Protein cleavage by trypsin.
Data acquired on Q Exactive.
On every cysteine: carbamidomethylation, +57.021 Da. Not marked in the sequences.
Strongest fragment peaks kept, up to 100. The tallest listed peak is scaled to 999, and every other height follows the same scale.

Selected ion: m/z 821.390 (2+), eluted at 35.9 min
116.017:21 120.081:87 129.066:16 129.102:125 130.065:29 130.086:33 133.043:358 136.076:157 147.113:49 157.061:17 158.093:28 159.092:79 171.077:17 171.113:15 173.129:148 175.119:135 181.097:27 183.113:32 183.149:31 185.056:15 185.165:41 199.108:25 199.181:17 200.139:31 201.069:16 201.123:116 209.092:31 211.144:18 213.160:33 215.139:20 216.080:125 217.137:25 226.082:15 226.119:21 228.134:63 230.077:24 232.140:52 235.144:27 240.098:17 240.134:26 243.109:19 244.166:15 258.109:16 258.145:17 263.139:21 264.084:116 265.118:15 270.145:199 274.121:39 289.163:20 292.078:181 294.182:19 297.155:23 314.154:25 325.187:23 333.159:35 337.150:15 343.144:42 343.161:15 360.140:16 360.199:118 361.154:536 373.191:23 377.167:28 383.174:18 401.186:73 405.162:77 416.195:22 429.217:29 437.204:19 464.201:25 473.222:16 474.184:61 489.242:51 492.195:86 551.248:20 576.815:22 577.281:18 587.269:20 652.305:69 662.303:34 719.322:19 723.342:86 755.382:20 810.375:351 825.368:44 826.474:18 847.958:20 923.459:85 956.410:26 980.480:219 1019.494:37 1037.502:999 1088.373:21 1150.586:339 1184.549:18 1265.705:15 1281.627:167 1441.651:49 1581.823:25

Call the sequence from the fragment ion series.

The neutral mass is 1640.765 Da for the 2+ precursor at m/z 821.390.

y series read C-terminus first; origin at water plus a proton (19.018):
y1 175.119: +156.101 = R
y2 232.140: +57.021 = G
y3 360.199: +128.059 = Q
y4 489.242: +129.043 = E
y5 652.305: +163.063 = Y
y6 723.342: +71.037 = A
y7 810.375: +87.033 = S
y8 923.459: +113.084 = L/I
y9 980.480: +57.021 = G
y10 1037.502: +57.022 = G
y11 1150.586: +113.084 = L/I
y12 1281.627: +131.041 = M
y13 1441.651: +160.024 = C(+57.02)
From the end of the y ladder to the whole peptide (MH+): 200.12 = tentatively L/I + S, or T + V, order unknown

b ladder from the N-terminus, baseline proton = 1.007:
b2 201.123: +200.116 = tentatively L/I + S, or T + V, order unknown
b3 361.154: +160.031 = C(+57.02)
b4 492.195: +131.041 = M
b6 662.303: +170.108 = tentatively A + V, or G + L/I, order unknown
b7 719.322: +57.019 = G

Sequence with mass gaps: [200.116]CMLGGLSAYEQGR. I and L are not distinguished.

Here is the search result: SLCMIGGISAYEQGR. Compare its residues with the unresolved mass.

200.116 = SL (calculated 200.116)
Its calculated mass is 1640.765 Da, and the precursor gives 1640.765.

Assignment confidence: 99%
Peaks accounted for: 175.12 [y1], 232.14 [y2], 360.20 [y3], 489.24 [y4], 652.31 [y5], 723.34 [y6], 810.38 [y7], 923.46 [y8], 980.48 [y9], 1037.50 [y10], 1150.59 [y11], 1281.63 [y12], 1441.65 [y13], 201.12 [b2], 361.15 [b3], 492.20 [b4], 662.30 [b6], 719.32 [b7], 158.09 [y1-NH3], 1019.49 [y10-H2O], 183.11 [b2-H2O], 343.14 [b3-H2O], 474.18 [b4-H2O], 587.27 [b5-H2O], 173.13 [a2], 333.16 [a3], 464.20 [a4], 171.11 [int IG], 228.13 [int IGG], 240.10 [int EQ-H2O], 240.13 [int GIS-H2O], 258.11 [int EQ], 258.15 [int GIS], 264.08 [int CM-CO], 274.12 [int LC], 292.08 [int CM], 405.16 [int LCM], 133.04 [immonium C(cam)], 136.08 [immonium Y]